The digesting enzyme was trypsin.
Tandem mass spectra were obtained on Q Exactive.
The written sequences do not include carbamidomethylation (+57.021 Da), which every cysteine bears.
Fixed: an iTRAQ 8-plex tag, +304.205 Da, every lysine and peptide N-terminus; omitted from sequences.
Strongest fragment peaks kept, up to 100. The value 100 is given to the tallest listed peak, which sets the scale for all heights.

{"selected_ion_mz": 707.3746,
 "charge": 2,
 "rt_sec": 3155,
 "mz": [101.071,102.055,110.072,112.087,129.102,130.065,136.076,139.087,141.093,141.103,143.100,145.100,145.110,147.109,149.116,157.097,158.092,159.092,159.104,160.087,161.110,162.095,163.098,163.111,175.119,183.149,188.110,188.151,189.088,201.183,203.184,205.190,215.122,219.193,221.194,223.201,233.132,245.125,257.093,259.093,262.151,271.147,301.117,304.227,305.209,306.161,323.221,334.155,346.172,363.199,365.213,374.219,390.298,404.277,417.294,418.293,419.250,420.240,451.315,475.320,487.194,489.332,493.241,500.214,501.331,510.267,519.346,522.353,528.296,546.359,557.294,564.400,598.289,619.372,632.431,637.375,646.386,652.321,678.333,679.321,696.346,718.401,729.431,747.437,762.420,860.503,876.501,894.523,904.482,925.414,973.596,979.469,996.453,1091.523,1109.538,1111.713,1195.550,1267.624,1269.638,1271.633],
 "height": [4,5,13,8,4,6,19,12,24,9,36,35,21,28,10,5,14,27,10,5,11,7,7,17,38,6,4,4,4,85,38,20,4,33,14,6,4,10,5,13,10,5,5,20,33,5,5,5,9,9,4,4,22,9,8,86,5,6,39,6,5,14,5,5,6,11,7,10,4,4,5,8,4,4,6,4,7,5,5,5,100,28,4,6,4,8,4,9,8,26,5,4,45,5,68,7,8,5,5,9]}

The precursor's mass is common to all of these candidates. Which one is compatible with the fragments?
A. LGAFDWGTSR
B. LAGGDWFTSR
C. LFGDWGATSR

Answer: B
Tally of matched b and y ions: 7 for A, 12 for B and 5 for C.

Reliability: confident
Fragment matches: Imm-R-NH3 112.087, y1-NH3 158.092, Imm-W 159.092, y1 175.119, y2-NH3 245.125, y2 262.151, y3-NH3 346.172, y3 363.199, a1 390.298, b1 418.293, b2 489.332, y4-NH3 493.241, y4 510.267, b3 546.359, y5-H2O 678.333, y5-NH3 679.321, y5 696.346, b5 718.401, b6 904.482, y8 925.414, y9 996.453